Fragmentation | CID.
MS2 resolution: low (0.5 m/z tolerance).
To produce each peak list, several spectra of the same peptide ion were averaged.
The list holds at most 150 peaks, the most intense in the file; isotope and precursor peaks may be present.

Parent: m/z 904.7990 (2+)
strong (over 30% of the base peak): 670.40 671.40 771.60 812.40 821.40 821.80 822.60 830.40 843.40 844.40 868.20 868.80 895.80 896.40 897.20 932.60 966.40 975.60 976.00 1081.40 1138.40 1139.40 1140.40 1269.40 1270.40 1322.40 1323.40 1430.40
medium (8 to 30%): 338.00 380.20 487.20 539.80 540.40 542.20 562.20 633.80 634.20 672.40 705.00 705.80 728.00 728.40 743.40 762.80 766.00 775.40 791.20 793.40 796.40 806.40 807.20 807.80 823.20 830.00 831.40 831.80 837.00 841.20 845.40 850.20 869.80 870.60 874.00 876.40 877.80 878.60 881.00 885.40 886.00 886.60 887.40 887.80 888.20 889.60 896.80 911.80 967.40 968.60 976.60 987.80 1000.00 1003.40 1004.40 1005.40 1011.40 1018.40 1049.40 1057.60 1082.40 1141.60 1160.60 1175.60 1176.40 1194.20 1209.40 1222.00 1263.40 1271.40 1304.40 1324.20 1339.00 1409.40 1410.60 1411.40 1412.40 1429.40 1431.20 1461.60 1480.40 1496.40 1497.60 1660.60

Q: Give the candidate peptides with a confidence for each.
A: SYEC[+57.0215]MGDC[+57.0215]GDFSSYM, confident

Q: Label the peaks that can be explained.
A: 487.20 y4 | 634.20 y5 | 806.40 y7 | 966.40 y8 | 1081.40 y9 | 1138.40 y10 | 1269.40 y11 | 1429.40 y12 | 380.20 b3 | 671.40 b5 | 728.40 b6 | 843.40 b7 | 1003.40 b8 | 1322.40 b11 | 1409.40 b12 | 1304.40 b11-H2O | 895.80 prec-H2O++ | 672.40 b5 isotope | 967.40 y8 isotope | 1082.40 y9 isotope | 1139.40 y10 isotope | 1270.40 y11 isotope | 1323.40 b11 isotope | 1410.60 b12 isotope